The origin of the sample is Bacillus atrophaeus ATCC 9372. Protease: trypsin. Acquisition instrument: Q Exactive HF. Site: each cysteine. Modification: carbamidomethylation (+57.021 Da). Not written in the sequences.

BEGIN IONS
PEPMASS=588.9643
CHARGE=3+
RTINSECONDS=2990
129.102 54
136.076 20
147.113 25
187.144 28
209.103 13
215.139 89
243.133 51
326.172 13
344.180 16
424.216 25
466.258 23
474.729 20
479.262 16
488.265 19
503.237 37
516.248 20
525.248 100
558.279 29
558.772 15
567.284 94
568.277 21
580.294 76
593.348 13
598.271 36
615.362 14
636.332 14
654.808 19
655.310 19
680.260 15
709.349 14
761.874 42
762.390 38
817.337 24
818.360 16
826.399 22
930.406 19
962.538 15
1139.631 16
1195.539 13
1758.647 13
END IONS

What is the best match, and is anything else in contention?
#1 IETLIHQLHSDKDSE | 0.99

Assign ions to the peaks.
a2 = 215.139, b2 = 243.133, b3-H2O = 326.172, b3 = 344.180, b8-NH3++ = 466.258, y10++ = 598.271, y11++ = 654.808, y11++ 13C = 655.310, y6 = 680.260, y13++ = 761.874, y7 = 817.337, y14++ = 826.399, y8 = 930.406, y10 = 1195.539

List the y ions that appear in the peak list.
y6, y7, y8, y10, y11, y13 and y14.

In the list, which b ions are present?
b2 and b3.